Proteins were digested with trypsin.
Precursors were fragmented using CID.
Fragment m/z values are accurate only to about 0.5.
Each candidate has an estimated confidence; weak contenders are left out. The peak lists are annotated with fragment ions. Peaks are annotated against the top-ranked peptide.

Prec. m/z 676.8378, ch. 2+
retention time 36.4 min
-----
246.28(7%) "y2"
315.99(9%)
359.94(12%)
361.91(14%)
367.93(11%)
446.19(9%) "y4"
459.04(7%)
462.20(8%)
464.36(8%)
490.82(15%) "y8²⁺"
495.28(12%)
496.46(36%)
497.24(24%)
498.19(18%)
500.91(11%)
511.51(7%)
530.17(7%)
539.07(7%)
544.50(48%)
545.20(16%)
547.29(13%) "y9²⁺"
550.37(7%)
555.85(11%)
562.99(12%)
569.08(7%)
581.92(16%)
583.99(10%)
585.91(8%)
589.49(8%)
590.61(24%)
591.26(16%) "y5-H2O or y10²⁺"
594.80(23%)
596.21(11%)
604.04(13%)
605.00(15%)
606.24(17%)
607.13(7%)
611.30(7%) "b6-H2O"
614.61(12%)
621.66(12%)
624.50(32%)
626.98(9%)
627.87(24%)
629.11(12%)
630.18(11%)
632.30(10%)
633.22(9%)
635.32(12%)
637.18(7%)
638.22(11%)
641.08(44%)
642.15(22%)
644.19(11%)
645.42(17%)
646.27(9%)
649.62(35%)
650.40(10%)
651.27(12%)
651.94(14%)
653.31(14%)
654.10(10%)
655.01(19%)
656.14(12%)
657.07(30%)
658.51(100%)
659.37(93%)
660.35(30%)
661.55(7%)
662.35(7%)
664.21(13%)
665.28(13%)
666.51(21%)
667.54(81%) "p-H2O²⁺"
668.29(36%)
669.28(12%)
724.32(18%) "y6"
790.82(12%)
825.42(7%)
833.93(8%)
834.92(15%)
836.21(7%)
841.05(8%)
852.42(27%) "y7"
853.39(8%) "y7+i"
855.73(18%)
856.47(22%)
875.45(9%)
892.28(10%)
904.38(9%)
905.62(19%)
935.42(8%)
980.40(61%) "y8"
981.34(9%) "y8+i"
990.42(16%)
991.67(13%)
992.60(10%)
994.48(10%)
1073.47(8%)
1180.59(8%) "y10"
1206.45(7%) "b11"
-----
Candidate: ATSIQQDYAEVK, high
Modified residues: none; Molecular formula: C58H93N15O22; Calculated monoisotopic mass: 1351.6620 Da; Precursor mass error: -0.7 ppm